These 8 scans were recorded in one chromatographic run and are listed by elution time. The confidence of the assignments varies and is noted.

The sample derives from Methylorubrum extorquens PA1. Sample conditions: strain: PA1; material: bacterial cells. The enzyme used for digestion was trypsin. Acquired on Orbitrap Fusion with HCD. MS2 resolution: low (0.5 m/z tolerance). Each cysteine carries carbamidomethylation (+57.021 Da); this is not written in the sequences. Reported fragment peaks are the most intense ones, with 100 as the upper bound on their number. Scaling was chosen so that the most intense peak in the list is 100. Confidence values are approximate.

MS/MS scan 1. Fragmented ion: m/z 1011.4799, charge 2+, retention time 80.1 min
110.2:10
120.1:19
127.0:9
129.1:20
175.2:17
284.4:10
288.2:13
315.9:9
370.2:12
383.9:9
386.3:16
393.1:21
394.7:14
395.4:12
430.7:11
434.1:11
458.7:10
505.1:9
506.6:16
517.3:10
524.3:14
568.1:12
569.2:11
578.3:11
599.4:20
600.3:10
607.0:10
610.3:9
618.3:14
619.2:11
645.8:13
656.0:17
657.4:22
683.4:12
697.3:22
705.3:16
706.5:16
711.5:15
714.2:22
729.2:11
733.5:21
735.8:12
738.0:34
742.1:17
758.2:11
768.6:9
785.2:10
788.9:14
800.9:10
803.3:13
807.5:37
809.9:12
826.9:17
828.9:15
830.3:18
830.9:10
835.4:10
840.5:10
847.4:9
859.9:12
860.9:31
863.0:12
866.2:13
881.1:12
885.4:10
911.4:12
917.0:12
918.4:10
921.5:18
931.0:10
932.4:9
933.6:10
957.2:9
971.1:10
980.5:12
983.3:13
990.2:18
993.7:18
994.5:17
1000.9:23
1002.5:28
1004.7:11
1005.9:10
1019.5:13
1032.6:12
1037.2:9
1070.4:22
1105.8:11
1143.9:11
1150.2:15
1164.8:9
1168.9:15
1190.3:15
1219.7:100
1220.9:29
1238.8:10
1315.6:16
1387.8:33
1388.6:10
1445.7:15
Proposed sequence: FN[Deamidated]GSNGGPAPESVTEAIFAR, probability 50% or FNGSN[Deamidated]GGPAPESVTEAIFAR, probability 45%
Positional isomers that this scan does not fully resolve.
Peak identities for the leading candidate: {"y(1)": 175.2, "y(3)": 393.1, "y(6)": 706.5, "y(7)": 807.5, "y(11)": 1219.7, "y(11)++": 610.3, "y(13)": 1387.8, "b(6)": 578.3, "b(9)": 803.3, "b(15)": 1445.7, "b(7)-NH3": 618.3, "prec-H2O++": 1002.5, "y(13) isotope": 1388.6}

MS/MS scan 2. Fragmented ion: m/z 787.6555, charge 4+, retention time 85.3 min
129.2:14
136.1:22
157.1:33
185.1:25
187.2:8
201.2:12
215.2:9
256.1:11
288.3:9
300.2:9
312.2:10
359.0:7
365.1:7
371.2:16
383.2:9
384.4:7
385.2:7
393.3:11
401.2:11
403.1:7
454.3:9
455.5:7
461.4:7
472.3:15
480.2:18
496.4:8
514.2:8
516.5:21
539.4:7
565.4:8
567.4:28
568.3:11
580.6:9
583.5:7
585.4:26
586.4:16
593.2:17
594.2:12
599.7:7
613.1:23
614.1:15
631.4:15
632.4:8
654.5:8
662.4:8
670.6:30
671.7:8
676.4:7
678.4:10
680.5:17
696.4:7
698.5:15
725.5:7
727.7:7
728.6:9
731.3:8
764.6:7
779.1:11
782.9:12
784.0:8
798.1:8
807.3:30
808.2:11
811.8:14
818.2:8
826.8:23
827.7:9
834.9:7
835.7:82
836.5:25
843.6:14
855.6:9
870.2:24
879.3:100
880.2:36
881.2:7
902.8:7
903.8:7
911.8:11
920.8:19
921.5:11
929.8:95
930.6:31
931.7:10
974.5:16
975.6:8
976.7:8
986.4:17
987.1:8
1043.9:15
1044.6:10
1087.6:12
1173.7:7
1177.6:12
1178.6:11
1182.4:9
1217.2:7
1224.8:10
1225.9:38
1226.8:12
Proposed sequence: ALADTIISGGYDITSGGTDN[Deamidated]HLMLVDLQKK, probability 95%
PTMs: deamidation on N20 | Precursor error: +3.9 ppm | Bond coverage: 19 of 29 | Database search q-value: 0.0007 | From protein: Serine hydroxymethyltransferase (glyA, A9VYW6) | Species: Methylorubrum extorquens | Order not shown by the fragments: A1-L2, G9-Y11, G16-D19, H21-L22, L24-V25, Q28-K30
Peak identities: {"y(3)": 403.1, "y(4)": 516.5, "y(5)": 631.4, "y(7)": 843.6, "y(8)": 974.5, "y(10)": 1224.8, "y(10)++": 613.1, "y(11)++": 670.6, "y(15)++": 835.7, "y(16)++": 879.3, "y(17)++": 929.8, "y(18)++": 986.4, "y(19)++": 1043.9, "y(22)++": 1182.4, "y(23)++": 1225.9, "b(2)": 185.1, "b(3)": 256.1, "b(4)": 371.2, "b(5)": 472.3, "b(6)": 585.4, "b(7)": 698.5, "b(12)": 1177.6, "y(3)-H2O": 385.2, "b(5)-H2O": 454.3, "b(6)-H2O": 567.4, "a(2)": 157.1, "y(9) or b(22)++": 1087.6, "imm Y": 136.1, "b(6)-H2O isotope": 568.3, "y(5) isotope": 632.4, "y(8) isotope": 975.6, "b(12) isotope": 1178.6}

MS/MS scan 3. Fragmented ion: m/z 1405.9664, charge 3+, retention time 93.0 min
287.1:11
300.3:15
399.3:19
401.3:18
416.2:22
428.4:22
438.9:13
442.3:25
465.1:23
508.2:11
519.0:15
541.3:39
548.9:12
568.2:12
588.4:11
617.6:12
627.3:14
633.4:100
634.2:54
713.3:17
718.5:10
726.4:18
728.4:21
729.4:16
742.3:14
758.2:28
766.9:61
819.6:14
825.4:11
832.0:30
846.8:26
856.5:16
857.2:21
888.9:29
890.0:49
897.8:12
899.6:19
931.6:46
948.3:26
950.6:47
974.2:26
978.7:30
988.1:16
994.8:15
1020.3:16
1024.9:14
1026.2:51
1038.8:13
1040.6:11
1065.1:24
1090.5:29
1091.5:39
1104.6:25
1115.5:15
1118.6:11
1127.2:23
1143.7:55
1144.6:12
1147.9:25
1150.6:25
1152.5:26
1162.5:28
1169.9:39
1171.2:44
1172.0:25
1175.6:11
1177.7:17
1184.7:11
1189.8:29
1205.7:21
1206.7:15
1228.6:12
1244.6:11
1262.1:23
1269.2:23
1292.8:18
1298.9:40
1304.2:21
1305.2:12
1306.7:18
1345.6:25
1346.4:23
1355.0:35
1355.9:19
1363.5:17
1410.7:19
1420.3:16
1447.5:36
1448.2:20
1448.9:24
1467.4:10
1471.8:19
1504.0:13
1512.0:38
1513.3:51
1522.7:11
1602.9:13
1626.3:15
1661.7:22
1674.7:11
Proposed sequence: EGICGSCAMNIEGQNALACTMGIDECKTPDNALPFLTR as its M+1 isotope, probability 90%
PTMs: only the fixed ones | Bond coverage: 14 of 37 | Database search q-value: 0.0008 | From protein: Succinate dehydrogenase iron-sulfur subunit (sdhB, Q84FZ2) | Species: Methylorubrum extorquens | Order not shown by the fragments: E1-I3, C4-I11, G13-Q14, N15-A16, T20-M21, G22-E25, C26-K27, P29-D30, N31-L33, P34-R38
Peak identities: {"y(5)": 633.4, "y(8)": 931.6, "y(10)": 1143.7, "y(11)": 1244.6, "y(13)++": 766.9, "y(17)++": 974.2, "y(19)++": 1090.5, "y(20)++": 1169.9, "y(21)++": 1205.7, "y(22)++": 1262.1, "y(24)++": 1355.0, "y(26)++": 1447.5, "y(27)++": 1512.0, "b(3)": 300.3, "y(6)-H2O": 728.4, "b(4)-H2O": 442.3, "b(9)-H2O": 948.3, "b(11)-H2O": 1175.6, "b(16)-H2O": 1674.7, "y(10) isotope": 1144.6}

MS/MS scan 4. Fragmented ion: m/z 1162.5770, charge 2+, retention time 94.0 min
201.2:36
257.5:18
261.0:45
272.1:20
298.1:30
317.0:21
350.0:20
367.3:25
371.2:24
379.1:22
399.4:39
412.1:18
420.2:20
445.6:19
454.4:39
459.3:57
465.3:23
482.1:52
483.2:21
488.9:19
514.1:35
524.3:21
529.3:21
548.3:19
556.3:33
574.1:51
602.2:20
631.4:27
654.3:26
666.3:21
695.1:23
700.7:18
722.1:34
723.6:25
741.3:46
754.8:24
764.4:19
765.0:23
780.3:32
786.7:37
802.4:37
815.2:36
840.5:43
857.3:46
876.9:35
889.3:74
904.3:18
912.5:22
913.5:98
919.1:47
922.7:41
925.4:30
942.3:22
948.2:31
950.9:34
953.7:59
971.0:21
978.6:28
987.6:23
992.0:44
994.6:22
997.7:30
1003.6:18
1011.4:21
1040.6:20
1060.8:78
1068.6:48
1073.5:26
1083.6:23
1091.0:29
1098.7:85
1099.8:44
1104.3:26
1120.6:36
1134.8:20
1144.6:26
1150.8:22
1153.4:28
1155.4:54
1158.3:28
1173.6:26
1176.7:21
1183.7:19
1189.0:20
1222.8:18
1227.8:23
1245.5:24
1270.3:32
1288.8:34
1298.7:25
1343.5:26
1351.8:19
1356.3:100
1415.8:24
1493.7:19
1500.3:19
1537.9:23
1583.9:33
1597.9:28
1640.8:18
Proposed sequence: DLGVDLAGVEGAEPDAALGN[Deamidated]GGLGR, probability 85% or another sequence or form, probability 15%
PTMs: deamidation on N20 | Precursor error: +4.4 ppm | Bond coverage: 8 of 24 | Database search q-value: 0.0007 | From protein: Alpha-1,4 glucan phosphorylase (glgP, A0A2N9AT72) | Species: Methylorubrum extorquens | Order not shown by the fragments: D1-A7, E10-G11, A12-E13, P14-L18, G21-R25
Peak identities: {"y(5)": 459.3, "y(6)": 574.1, "y(7)": 631.4, "y(12)": 1098.7, "y(14)": 1298.7, "y(17)": 1583.9, "y(18)": 1640.8, "b(8)": 741.3, "b(9)": 840.5, "y(6)-H2O": 556.3, "b(4)-H2O": 367.3, "b(5)-H2O": 482.1, "b(7)-H2O": 666.3, "a(2)": 201.2, "prec-H2O++": 1153.4, "b(5)-H2O isotope": 483.2, "y(12) isotope": 1099.8}

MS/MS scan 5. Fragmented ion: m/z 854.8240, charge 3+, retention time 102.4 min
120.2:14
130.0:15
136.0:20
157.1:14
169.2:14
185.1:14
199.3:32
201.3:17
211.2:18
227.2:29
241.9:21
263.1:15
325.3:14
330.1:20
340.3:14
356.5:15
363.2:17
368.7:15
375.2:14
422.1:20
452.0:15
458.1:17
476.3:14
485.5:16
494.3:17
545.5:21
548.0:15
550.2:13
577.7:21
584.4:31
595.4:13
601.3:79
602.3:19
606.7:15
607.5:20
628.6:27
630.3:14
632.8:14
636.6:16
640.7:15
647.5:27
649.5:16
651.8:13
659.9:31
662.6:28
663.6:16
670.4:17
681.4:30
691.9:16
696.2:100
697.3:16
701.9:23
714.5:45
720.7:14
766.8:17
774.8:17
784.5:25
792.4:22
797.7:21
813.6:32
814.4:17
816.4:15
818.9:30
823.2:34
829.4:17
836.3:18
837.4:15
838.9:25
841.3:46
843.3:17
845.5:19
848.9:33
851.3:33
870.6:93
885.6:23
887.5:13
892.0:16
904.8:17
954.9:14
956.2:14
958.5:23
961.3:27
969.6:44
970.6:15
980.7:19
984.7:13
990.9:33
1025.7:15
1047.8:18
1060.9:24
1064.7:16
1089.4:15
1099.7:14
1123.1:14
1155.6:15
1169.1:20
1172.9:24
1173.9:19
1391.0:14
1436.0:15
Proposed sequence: LLIEDLSFKLPPGGIVGVIGPN[Deamidated]GAGK, probability 85% or another sequence or form, probability 15%
PTMs: deamidation on N22 | Precursor error: +1.3 ppm | Bond coverage: 13 of 25 | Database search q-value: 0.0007 | From protein: Energy-dependent translational throttle protein EttA (ettA, A0A1S1P0Y7) | Species: Methylorubrum extorquens | Order not shown by the fragments: L6-S7, K9-L10, P12-I15, G20-K26
Peak identities: {"y(7)": 601.3, "y(8)": 714.5, "y(9)": 813.6, "y(10)": 870.6, "y(11)": 969.6, "y(11)++": 485.5, "y(15)++": 647.5, "y(16)++": 696.2, "y(18)++": 816.4, "y(22)++": 1047.8, "b(2)": 227.2, "b(3)": 340.3, "b(5)": 584.4, "b(7)": 784.5, "b(10)": 1172.9, "b(15)++": 797.7, "y(12)-H2O": 1064.7, "a(2)": 199.3, "prec-H2O+++": 848.9, "imm F": 120.2, "y(7) isotope": 602.3, "y(9) isotope": 814.4, "y(11) isotope": 970.6, "b(10) isotope": 1173.9}

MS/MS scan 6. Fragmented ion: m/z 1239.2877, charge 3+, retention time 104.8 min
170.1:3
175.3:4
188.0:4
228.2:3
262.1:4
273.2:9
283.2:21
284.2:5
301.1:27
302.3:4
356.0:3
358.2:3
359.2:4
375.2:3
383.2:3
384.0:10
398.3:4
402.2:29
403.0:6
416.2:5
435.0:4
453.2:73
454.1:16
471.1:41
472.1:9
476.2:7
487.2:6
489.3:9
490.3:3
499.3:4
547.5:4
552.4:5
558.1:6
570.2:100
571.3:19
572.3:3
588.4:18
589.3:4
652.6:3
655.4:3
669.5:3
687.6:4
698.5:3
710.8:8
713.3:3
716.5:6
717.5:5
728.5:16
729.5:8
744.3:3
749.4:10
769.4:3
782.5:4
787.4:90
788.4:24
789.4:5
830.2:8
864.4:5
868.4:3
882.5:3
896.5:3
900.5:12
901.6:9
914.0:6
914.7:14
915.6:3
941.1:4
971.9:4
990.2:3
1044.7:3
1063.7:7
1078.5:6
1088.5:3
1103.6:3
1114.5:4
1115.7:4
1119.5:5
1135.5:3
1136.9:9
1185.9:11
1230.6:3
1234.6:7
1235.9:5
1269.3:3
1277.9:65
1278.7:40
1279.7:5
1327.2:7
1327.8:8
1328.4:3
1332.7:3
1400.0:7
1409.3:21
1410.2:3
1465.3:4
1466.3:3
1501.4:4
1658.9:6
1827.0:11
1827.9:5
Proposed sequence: [Carbamyl]-GSITSVQAIYVPADDLTDPAPAASFAHLDATTTLSR, probability 90%
PTMs: carbamylation on the N-terminus | Precursor error: +1.0 ppm | Bond coverage: 19 of 35 | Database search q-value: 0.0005 | From protein: ATP synthase subunit beta (atpD, A0A1S1P256) | Species: Methylorubrum extorquens | Order not shown by the fragments: G1-S2, P12-D18, P19-A20, P21-A23, F25-D29, A30-T32
Peak identities: {"y(1)": 175.3, "y(2)": 262.1, "y(3)": 375.2, "y(4)": 476.2, "y(7)": 749.4, "y(12)": 1332.7, "y(13)++": 710.8, "y(16)": 1658.9, "y(18)": 1827.0, "y(18)++": 914.0, "y(25)++": 1277.9, "y(26)++": 1327.2, "y(28)++": 1465.3, "b(2)": 188.0, "b(3)": 301.1, "b(4)": 402.2, "b(5)": 489.3, "b(6)": 588.4, "b(7)": 716.5, "b(8)": 787.4, "b(9)": 900.5, "b(10)": 1063.7, "b(2)-H2O": 170.1, "b(3)-H2O": 283.2, "b(6)-H2O": 570.2, "b(7)-H2O": 698.5, "b(8)-H2O": 769.4, "b(9)-H2O": 882.5, "a(3)": 273.2, "b(4) isotope": 403.0, "b(5) isotope": 490.3, "b(6)-H2O isotope": 571.3, "b(6) isotope": 589.3, "b(8) isotope": 788.4, "y(18) isotope": 1827.9}

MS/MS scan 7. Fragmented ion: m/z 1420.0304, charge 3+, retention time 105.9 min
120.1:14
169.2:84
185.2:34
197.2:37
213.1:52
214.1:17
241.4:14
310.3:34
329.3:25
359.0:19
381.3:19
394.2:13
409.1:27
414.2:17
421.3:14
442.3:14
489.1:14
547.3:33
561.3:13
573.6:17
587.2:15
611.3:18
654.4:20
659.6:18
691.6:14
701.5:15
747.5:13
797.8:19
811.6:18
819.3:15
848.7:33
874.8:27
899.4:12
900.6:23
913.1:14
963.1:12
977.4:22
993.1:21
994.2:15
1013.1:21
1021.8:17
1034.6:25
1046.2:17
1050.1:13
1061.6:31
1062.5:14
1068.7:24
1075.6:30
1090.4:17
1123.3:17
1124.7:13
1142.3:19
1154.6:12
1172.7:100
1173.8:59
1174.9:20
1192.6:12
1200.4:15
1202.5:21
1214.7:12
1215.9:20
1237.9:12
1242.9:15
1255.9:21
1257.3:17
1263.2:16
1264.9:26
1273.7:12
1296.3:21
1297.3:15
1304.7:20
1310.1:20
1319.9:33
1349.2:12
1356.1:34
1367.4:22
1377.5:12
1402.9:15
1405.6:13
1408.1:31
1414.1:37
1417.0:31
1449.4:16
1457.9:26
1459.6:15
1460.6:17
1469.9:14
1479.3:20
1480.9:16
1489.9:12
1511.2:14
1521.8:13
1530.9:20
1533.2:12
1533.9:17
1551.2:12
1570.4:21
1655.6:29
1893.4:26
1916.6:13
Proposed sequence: VLPVPMM[Oxidation]NIVNGGAHADNPIDFQEFMVMPVGATSLSDAVR as its M+2 isotope, probability 35% or VLPVPM[Oxidation]MNIVNGGAHADNPIDFQEFMVMPVGATSLSDAVR as its M+2 isotope, probability 25% or VLPVPMMNIVNGGAHADNPIDFQEFM[Oxidation]VMPVGATSLSDAVR as its M+2 isotope, probability 5% or another sequence or form, probability 35%
Positional isomers that this scan does not fully resolve.
Peak identities for the leading candidate: {"y(5)": 547.3, "y(7)": 747.5, "y(8)": 848.7, "y(11)": 1075.6, "y(12)": 1172.7, "y(14)": 1402.9, "y(15)": 1533.9, "y(24)++": 1319.9, "y(25)++": 1356.1, "b(2)": 213.1, "b(3)": 310.3, "y(4)-H2O": 442.3, "y(12)-H2O": 1154.6, "a(2)": 185.2, "a(4)": 381.3, "imm F": 120.1, "y(12) isotope": 1173.8}

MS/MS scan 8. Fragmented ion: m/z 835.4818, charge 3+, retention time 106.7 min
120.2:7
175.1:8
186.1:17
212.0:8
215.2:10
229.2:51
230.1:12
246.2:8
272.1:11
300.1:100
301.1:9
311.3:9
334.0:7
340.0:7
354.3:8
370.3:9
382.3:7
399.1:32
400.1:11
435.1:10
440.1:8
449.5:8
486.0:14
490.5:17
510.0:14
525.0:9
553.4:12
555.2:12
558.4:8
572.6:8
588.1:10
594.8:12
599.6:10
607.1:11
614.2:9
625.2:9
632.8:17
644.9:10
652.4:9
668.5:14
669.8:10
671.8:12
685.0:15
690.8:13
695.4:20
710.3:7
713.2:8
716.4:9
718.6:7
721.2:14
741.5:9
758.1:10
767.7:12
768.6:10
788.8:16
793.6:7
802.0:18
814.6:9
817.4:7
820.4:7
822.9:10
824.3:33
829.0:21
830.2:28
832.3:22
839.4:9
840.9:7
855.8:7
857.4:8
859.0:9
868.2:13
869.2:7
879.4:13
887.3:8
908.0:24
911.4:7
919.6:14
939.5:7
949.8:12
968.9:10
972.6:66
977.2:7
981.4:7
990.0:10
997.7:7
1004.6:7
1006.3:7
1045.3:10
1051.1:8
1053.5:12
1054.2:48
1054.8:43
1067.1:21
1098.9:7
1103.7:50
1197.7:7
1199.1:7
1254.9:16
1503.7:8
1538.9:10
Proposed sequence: [Carbamyl]-ANAVYEGIYLLGTSIARPLIAKK, probability 90%
PTMs: carbamylation on the N-terminus | Precursor error: +2.9 ppm | Bond coverage: 11 of 22 | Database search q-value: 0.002 | From protein: Argininosuccinate synthase (argG, A0A1S1P3R3) | Species: Methylorubrum extorquens | Order not shown by the fragments: A1-N2, T13-P18, L19-K23
Peak identities: {"y(5)": 572.6, "y(11)": 1197.7, "y(11)++": 599.6, "y(12)": 1254.9, "y(14)++": 741.5, "y(15)++": 822.9, "y(16)++": 879.4, "y(17)++": 908.0, "y(18)++": 972.6, "y(19)++": 1053.5, "b(2)": 229.2, "b(3)": 300.1, "b(4)": 399.1, "y(6)-NH3": 652.4, "b(2)-NH3": 212.0, "b(4)-NH3": 382.3, "a(3)": 272.1, "b(4) isotope": 400.1}